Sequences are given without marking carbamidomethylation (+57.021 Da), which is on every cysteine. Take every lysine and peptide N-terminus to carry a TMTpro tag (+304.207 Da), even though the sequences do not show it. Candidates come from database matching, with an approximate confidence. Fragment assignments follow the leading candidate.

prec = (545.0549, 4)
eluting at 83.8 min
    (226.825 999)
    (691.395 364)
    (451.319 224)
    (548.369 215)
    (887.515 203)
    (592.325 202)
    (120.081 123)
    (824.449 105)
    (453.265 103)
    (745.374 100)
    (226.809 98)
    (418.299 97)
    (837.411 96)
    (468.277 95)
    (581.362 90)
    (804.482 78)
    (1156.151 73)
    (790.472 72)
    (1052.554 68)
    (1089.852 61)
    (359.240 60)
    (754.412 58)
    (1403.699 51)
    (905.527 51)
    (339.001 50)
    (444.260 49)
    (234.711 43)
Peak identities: 451.32 (y1), 548.37 (y2), 120.08 (immonium F), 824.45 (b5), 468.28 (b1), 581.36 (b2), 1052.55 (b7), 754.41 (y11-H2O++)
Matches:
- YLAGDIDITESFPK, 0.90
Modified residues: only the fixed ones; Molecular formula: C88[13C]14H159N17[15N]4O30; Calculated monoisotopic mass: 2176.1913 Da; Share of listed intensity explained: 26%; Bond coverage: 6 of 13; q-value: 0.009; Measured neutral mass: 2176.190 Da; Order not shown by the fragments: A3-D5, I6-D7, I8-F12

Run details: Enzyme used for proteolysis: trypsin. Spectrometer: Orbitrap Fusion Lumos.